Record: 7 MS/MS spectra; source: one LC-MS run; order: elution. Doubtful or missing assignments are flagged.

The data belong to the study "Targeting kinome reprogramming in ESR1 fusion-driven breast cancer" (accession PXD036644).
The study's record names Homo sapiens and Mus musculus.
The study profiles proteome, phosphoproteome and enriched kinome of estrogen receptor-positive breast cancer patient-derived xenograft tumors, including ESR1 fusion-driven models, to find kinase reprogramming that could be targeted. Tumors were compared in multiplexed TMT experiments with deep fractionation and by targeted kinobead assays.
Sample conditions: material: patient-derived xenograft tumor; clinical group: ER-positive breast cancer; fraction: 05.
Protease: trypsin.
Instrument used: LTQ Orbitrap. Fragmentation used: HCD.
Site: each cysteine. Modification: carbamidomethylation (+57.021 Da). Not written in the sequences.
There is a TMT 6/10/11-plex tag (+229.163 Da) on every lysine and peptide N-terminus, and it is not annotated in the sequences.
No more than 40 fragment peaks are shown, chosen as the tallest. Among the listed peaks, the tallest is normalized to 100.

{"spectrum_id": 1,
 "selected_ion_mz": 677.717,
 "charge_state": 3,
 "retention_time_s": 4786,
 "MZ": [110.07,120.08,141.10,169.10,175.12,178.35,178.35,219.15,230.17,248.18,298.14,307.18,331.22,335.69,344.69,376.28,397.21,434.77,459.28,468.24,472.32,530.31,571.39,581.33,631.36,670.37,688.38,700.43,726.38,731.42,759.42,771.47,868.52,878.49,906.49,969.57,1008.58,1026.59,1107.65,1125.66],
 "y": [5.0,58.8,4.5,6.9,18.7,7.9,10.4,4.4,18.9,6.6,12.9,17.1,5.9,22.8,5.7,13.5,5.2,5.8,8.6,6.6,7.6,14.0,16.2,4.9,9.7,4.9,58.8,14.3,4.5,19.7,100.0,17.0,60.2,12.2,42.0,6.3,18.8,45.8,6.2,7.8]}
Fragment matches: 175.12 is y1, 472.32 is y4, 571.39 is y5, 700.43 is y6, 771.47 is y7, 868.52 is y8, 434.77 is y8++, 969.57 is y9, 1026.59 is y10, 1125.66 is y11, 331.22 is b1, 459.28 is b3, 530.31 is b4, 631.36 is b5, 688.38 is b6, 759.42 is b7, 906.49 is b8, 1008.58 is y10-H2O, 1107.65 is y11-H2O, 670.37 is b6-H2O, 731.42 is a7, 878.49 is a8, 141.10 is int. PA-CO, 169.10 is int. PA, 298.14 is int. PAE, 397.21 is int. PAEV, 468.24 is int. PAEVA, 581.33 is int. PAEVAL, 120.08 is Imm-F, 230.17 is whole tag
Match: TAGATGAFVGTPAEVALIR (99%)
Modified residues: only the fixed ones
Bond coverage: 15 of 18

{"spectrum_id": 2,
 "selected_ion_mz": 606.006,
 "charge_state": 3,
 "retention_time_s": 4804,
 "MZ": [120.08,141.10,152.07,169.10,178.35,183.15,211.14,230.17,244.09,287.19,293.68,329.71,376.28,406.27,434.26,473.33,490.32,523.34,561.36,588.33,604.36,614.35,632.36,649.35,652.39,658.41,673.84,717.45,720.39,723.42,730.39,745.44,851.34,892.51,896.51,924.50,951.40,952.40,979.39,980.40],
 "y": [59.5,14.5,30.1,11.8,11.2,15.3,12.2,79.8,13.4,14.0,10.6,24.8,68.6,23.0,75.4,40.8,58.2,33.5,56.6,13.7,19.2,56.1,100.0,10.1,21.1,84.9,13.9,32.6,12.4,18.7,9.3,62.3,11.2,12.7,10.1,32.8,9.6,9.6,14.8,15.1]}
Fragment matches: -
Match: unknown

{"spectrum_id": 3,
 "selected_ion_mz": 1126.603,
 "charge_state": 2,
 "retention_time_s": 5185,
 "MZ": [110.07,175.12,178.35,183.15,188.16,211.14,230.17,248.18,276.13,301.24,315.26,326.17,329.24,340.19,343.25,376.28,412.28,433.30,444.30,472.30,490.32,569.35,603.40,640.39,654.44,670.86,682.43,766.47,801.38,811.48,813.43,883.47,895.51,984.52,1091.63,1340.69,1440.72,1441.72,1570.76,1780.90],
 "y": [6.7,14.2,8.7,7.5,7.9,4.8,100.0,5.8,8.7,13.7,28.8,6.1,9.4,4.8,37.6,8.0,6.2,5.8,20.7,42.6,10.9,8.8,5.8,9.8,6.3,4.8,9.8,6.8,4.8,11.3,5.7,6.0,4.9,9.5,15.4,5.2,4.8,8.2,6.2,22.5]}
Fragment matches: 175.12 is y1, 813.43 is y6, 1780.90 is y15, 343.25 is b1, 472.30 is b2, 569.35 is b3, 682.43 is b4, 811.48 is b5, 1340.69 is b10, 315.26 is a1, 444.30 is a2, 654.44 is a4, 183.15 is int. PI-CO, 211.14 is int. PI, 276.13 is int. FQ, 340.19 is int. EPI, 230.17 is whole tag
Match: LEPIETNQN(+0.98)AVFQYISR (30%) / LEPIETNQ(+0.98)NAVFQYISR (25%) / LEPIETN(+0.98)QNAVFQYISR (20%) / LEPIETNQNAVFQYISR with an M+1 precursor (15%)

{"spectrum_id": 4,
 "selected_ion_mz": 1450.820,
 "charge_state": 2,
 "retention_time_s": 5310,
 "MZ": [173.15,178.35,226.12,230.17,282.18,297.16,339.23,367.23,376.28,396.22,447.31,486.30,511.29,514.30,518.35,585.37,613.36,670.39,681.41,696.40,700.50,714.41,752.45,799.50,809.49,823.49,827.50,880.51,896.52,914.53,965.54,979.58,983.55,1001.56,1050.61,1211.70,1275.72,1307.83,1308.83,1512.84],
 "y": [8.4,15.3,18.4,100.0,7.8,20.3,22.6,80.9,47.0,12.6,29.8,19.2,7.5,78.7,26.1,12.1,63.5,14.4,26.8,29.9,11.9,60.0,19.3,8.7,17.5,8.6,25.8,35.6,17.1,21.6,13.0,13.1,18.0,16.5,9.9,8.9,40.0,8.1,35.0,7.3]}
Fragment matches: 376.28 is y1, 447.31 is y2, 518.35 is y3, 681.41 is y4, 752.45 is y5, 823.49 is y6, 880.51 is y7, 979.58 is y8, 1050.61 is y9, 1275.72 is y11, 367.23 is b1, 514.30 is b2, 613.36 is b3, 714.41 is b4, 827.50 is b5, 914.53 is b6, 1001.56 is b7, 1211.70 is b9, 696.40 is b4-H2O, 809.49 is b5-H2O, 896.52 is b6-H2O, 983.55 is b7-H2O, 339.23 is a1, 486.30 is a2, 585.37 is a3, 799.50 is a5, 226.12 is int. PQ, 282.18 is int. PLA, 297.16 is int. PQA, 396.22 is int. PQAV, 511.29 is int. PLATQ, 230.17 is whole tag
Match: HFVTISSPLATQIPQAVGAAYAAK with an M+1 precursor (75%) / HFVTISSPLATQ(+0.98)IPQAVGAAYAAK (25%)

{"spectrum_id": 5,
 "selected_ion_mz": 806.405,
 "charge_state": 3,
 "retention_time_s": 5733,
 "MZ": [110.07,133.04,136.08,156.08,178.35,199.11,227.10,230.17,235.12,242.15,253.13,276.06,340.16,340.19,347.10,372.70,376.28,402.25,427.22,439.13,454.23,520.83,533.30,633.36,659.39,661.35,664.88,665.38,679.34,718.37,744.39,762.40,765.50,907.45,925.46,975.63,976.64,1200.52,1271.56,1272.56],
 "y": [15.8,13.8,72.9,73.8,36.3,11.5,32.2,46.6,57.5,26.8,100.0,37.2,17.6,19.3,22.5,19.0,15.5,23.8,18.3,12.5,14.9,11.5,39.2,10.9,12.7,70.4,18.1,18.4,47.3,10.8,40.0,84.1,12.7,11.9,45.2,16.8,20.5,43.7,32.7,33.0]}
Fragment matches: 156.08 is y1, 253.13 is y2, 340.16 is y3, 679.34 is y6, 402.25 is b2, 533.30 is b3, 661.35 is b4, 762.40 is b5, 925.46 is b6, 1200.52 is b8, 1271.56 is b9, 235.12 is y2-H2O, 744.39 is b5-H2O, 907.45 is b6-H2O, 633.36 is a4, 199.11 is int. PE-CO, 227.10 is int. PE, 242.15 is int. LQ, 276.06 is int. CD, 340.19 is int. IPE, 347.10 is int. CDA, 427.22 is int. PELS, 439.13 is int. YCD, 110.07 is Imm-H, 133.04 is Imm-C(cam), 136.08 is Imm-Y, 230.17 is whole tag, 1272.56 is b9 isotope
Match: ATMQTYCDAILQIPELSPH (99%)
Modified residues: only the fixed ones
Bond coverage: 11 of 18

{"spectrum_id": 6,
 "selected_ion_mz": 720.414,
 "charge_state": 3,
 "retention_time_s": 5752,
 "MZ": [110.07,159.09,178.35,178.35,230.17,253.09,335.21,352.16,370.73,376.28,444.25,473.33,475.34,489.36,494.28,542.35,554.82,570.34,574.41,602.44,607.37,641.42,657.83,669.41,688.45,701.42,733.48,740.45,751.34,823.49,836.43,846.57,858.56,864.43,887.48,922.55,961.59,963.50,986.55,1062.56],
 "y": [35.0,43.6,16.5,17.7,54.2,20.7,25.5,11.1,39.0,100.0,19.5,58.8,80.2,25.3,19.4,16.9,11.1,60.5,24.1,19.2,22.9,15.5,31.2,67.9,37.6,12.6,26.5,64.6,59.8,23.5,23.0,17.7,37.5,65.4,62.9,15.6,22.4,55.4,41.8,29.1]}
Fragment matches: 376.28 is y1, 475.34 is y2, 574.41 is y3, 688.45 is y4, 858.56 is y6, 570.34 is b4, 669.41 is b5, 740.45 is b6, 887.48 is b7, 986.55 is b8, 823.49 is b7-CH4SO, 922.55 is b8-CH4SO, 542.35 is a4, 641.42 is a5, 159.09 is Imm-W, 230.17 is whole tag
Match: SGPVVAM(+15.99)VWEGLNVVK (99%)
Modified residues: oxidation on M7
Bond coverage: 10 of 15

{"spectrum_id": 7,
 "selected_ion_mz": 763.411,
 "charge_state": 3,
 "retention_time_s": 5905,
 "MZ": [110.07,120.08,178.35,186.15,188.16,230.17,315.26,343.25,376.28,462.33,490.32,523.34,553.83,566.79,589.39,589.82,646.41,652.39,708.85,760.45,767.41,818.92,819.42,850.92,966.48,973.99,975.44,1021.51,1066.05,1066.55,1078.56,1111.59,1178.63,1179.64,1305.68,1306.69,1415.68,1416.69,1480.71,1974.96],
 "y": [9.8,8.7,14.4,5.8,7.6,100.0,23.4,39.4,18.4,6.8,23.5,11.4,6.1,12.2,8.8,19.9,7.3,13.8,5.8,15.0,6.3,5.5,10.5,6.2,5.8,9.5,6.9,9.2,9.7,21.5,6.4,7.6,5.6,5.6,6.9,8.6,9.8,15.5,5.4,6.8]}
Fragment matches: 376.28 is y1, 523.34 is y2, 652.39 is y3, 767.41 is y4, 1415.68 is y10, 343.25 is b1, 490.32 is b2, 589.39 is b3, 646.41 is b4, 760.45 is b5, 1178.63 is b9, 315.26 is a1, 462.33 is a2, 120.08 is Imm-F, 230.17 is whole tag, 1179.64 is b9 isotope, 1416.69 is y10 isotope
Match: LFVGNLPADITEDEFK with a sodium ion in place of a proton (+21.982 Da) (unlocalised) (90%)